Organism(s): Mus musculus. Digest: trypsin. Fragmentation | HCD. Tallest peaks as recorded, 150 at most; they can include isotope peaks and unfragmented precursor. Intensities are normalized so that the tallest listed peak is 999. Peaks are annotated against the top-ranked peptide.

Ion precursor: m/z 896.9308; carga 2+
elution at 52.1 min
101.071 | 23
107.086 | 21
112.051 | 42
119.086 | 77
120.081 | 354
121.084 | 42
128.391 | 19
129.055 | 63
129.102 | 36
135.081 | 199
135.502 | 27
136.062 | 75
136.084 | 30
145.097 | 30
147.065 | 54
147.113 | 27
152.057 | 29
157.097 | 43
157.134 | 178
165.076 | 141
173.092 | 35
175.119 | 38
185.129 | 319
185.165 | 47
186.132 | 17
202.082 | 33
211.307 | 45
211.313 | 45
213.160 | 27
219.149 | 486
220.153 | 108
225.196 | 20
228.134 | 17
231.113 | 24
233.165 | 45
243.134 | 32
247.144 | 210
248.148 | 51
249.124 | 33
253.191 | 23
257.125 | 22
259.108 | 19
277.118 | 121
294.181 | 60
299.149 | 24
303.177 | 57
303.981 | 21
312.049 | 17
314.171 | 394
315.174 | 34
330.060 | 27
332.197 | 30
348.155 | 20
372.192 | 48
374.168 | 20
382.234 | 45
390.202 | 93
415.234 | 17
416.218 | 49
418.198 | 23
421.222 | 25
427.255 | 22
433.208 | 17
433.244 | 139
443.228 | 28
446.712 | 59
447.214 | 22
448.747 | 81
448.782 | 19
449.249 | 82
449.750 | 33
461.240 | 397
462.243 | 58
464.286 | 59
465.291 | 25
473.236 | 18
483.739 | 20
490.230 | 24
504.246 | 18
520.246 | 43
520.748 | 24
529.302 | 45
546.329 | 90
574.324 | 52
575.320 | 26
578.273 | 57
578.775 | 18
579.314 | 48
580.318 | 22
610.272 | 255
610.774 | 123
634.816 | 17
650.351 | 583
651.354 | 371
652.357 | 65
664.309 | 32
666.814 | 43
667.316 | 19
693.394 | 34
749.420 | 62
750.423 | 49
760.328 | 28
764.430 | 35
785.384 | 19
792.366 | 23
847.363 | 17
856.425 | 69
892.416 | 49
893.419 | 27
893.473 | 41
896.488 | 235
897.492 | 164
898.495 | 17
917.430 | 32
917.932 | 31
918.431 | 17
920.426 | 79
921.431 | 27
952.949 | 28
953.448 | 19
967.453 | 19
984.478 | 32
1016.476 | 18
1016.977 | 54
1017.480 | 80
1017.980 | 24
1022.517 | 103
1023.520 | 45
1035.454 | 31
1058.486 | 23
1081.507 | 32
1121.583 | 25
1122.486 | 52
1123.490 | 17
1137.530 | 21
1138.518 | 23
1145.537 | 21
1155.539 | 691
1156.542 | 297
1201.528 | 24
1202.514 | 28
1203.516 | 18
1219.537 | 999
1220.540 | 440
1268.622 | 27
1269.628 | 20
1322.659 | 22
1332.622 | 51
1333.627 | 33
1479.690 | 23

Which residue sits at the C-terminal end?
Arginine, written R.

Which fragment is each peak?
175.119: y1, 421.222: y3, 664.309: y5, 792.366: y6, 920.426: y7, 1035.454: y8, 1122.486: y9, 1219.537: y10, 610.272: y10++, 1332.622: y11, 666.814: y11++, 1479.690: y12, 185.129: b2, 314.171: b3, 461.240: b4, 574.324: b5, 856.425: y7-CH4SO, 1058.486: y9-CH4SO, 1155.539: y10-CH4SO, 1201.528: y10-H2O, 1202.514: y10-NH3, 578.273: y10-CH4SO++, 1268.622: y11-CH4SO, 634.816: y11-CH4SO++, 443.228: b4-H2O, 157.134: a2, 433.244: a4, 546.329: a5, 372.192: internal LEF-H2O, 390.202: internal LEF, 101.071: Q immonium, 120.081: F immonium, 121.084: F immonium iso1, 186.132: b2 iso1, 315.174: b3 iso1, 462.243: b4 iso1, 578.775: y10-CH4SO++ iso1, 610.774: y10++ iso1, 667.316: y11++ iso1, 921.431: y7 iso1, 1123.490: y9 iso1, 1156.542: y10-CH4SO iso1, 1203.516: y10-NH3 iso1, 1220.540: y10 iso1, 1269.628: y11-CH4SO iso1, 1333.627: y11 iso1

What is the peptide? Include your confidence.
ALEFIPSDQQNEM[Oxidation]VR
Match confidence: high, 99%
Could also be: n/a

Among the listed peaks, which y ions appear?
y1, y3, y5, y6, y7, y8, y9, y10, y11 and y12.